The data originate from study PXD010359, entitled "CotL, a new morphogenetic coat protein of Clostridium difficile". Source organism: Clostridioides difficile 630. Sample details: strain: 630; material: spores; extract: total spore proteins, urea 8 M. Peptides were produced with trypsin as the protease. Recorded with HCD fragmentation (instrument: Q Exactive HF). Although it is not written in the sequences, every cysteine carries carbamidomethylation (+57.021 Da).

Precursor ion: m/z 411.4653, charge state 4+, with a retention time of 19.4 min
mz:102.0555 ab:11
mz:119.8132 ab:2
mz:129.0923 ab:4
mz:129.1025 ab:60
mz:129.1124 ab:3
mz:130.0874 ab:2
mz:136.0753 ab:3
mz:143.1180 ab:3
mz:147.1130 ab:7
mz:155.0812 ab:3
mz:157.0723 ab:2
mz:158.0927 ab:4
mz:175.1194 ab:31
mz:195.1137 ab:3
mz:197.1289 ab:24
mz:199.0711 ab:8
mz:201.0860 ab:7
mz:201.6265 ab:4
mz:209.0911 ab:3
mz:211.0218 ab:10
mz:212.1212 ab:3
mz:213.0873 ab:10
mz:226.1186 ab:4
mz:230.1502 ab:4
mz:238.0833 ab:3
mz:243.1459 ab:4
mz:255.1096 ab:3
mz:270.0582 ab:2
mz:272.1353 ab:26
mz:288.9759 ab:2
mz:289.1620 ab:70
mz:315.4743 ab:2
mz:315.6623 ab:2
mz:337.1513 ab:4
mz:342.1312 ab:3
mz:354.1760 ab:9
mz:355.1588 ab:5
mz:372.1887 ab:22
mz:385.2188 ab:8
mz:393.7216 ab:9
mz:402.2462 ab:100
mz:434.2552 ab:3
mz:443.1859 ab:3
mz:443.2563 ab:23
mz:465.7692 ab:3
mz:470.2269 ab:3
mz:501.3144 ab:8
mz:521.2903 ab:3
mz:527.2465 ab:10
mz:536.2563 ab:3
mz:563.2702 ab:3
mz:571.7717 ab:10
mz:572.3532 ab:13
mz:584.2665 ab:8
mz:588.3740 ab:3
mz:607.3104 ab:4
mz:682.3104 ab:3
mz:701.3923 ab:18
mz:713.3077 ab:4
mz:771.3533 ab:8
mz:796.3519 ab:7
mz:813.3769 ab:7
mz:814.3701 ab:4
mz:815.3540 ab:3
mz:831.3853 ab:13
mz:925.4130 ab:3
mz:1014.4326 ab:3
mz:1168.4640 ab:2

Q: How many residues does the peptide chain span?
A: Residue count: 14.

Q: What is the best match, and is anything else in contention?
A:
#1 KNEPDETKEAVINR | very high, 99%

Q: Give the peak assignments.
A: y1 at 175.1194; y2 at 289.1620; y3 at 402.2462; y3++ at 201.6265; y4 at 501.3144; y5 at 572.3532; y6 at 701.3923; y8++ at 465.7692; b2 at 243.1459; b3 at 372.1887; b5 at 584.2665; b6 at 713.3077; b7 at 814.3701; b9++ at 536.2563; b10++ at 571.7717; y1-NH3 at 158.0927; y2-NH3 at 272.1353; y3-NH3 at 385.2188; y9-H2O++ at 521.2903; b2-NH3 at 226.1186; b3-H2O at 354.1760; b3-NH3 at 355.1588; b7-H2O at 796.3519; b8-NH3 at 925.4130; b9-H2O++ at 527.2465; internal-EA at 201.0860; internal-PD at 213.0873; internal-TK at 230.1502; internal-EPD at 342.1312; imm(E) at 102.0555; imm(R) at 129.1124

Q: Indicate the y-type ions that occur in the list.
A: y1, y2, y3, y4, y5, y6 and y8.